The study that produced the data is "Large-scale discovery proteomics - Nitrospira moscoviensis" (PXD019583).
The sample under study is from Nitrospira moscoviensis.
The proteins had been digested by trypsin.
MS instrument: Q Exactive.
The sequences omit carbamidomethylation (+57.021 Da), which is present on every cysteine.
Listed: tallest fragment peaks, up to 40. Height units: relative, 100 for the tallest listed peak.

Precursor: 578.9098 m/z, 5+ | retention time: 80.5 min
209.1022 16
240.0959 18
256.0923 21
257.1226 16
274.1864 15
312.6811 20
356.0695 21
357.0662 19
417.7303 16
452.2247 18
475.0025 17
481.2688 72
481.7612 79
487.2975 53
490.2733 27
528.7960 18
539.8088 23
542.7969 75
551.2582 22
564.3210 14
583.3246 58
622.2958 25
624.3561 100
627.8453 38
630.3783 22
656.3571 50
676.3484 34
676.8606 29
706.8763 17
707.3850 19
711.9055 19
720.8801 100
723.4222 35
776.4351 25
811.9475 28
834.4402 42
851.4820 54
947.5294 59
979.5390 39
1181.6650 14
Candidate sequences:
1. GGVEHAAVLLHAVGEVGESVQQVHNVVR 99%
Mods: none | Formula: C125H204N40O39 | Calculated mass: 2889.5209 Da | Matched intensity: 72% | Bonds covered: 17 of 27 | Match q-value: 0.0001 | Source protein: DUF948 domain-containing protein (NITMOv2_3431, A0A0K2GFT8) | Protein's organism: Nitrospira moscoviensis | Measured neutral mass: 2889.513 Da | Order not shown by the fragments: G1-A6, V8-L9, A12-V13, G17-E18, N25-V26, V27-R28
Labelled peaks: int(HA) 209.10, int(QQ) 257.12, y2 274.19, y5^2 312.68, b9^2 417.73, y8-NH3^2 481.76, y4 487.30, y8^2 490.27, y9^2 539.81, b11^2 542.80, b6 551.26, y10^2 583.32, b7 622.30, y5 624.36, b13^2 627.85, b14^2 656.36, y12^2 676.35, b15^2 720.88, y6 723.42, b9 834.44, y7 851.48, b10 947.53, y8 979.54